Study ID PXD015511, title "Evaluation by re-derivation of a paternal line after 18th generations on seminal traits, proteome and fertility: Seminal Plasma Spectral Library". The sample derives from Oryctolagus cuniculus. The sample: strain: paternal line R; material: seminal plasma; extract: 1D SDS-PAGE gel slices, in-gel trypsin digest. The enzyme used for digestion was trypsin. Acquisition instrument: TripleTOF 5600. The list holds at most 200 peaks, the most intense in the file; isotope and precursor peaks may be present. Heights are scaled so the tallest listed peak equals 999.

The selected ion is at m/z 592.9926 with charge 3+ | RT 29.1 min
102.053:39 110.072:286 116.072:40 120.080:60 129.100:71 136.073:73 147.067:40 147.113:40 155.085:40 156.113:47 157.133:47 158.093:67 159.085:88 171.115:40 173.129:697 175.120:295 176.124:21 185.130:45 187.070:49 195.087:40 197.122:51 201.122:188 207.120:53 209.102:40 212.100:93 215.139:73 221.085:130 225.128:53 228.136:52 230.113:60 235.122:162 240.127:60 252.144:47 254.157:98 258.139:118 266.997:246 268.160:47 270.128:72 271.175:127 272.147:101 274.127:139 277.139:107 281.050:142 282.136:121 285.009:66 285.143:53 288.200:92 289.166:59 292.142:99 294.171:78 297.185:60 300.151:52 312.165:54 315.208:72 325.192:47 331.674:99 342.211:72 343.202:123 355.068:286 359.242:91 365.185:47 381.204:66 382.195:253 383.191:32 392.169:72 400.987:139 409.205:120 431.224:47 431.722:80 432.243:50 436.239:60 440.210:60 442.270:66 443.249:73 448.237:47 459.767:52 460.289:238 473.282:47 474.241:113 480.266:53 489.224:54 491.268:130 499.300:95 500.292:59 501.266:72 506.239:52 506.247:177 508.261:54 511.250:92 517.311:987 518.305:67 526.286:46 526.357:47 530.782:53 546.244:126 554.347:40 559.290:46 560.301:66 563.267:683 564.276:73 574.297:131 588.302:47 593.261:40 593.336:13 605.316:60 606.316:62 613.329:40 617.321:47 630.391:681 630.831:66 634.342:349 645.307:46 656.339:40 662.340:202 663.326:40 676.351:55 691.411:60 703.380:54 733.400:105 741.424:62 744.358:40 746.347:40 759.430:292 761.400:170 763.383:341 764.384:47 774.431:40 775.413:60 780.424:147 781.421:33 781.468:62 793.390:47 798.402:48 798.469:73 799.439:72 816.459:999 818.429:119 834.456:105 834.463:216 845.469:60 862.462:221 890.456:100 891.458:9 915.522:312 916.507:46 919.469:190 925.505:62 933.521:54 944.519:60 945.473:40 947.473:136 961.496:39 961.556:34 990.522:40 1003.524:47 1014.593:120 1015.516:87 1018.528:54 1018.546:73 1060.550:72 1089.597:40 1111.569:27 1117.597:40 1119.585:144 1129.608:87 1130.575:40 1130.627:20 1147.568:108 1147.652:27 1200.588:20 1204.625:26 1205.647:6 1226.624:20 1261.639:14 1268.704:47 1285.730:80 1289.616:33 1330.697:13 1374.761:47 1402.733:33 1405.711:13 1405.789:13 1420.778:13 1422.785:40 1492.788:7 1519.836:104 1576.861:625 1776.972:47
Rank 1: SLGPHRDVVGELGTAIR
How sure: confident
Mods: none | Molecular formula: C76H129N25O24 | Matched intensity: 51% | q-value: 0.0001 | Species: Oryctolagus cuniculus | Observed mass: 1775.956 Da
Interpreted peaks: 110.072 (imm. H), 157.133 (int(AI-CO)), 158.093 (y1-NH3), 173.129 (a2), 175.120 (y1), 176.124 (y1 13C), 185.130 (int(AI)), 187.070 (int(GE)), 201.122 (b2), 230.113 (int(GTA)), 258.139 (b3), 271.175 (y2-NH3), 288.200 (y2), 292.142 (int(GPH)), 342.211 (y3-NH3), 359.242 (y3), 382.195 (b7²⁺), 431.722 (b8²⁺), 442.270 (y4-H2O), 448.237 (int(GPHR)), 460.289 (y4), 474.241 (b5-H2O), 499.300 (y5-H2O), 500.292 (y5-NH3), 501.266 (b10-NH3²⁺), 506.247 (int(PHRD)), 508.261 (int(HRDV)), 517.311 (y5), 526.286 (y15³⁺), 574.297 (b11²⁺), 605.316 (int(PHRDV)), 630.391 (y6), 630.831 (b12²⁺), 703.380 (y13-NH3²⁺), 741.424 (y7-H2O), 746.347 (b7-NH3), 759.430 (y7), 763.383 (b7), 764.384 (b7 13C), 780.424 (y15-NH3²⁺), 799.439 (y8-NH3), 816.459 (y8), 834.456 (a8), 845.469 (y16²⁺), 862.462 (b8), 915.522 (y9), 1014.593 (y10), 1018.546 (b10), 1119.585 (a11), 1129.608 (y11), 1130.575 (b11-NH3), 1147.568 (b11), 1268.704 (y12-NH3), 1285.730 (y12), 1422.785 (y13), 1519.836 (y14), 1576.861 (y15), 1776.972 (prec)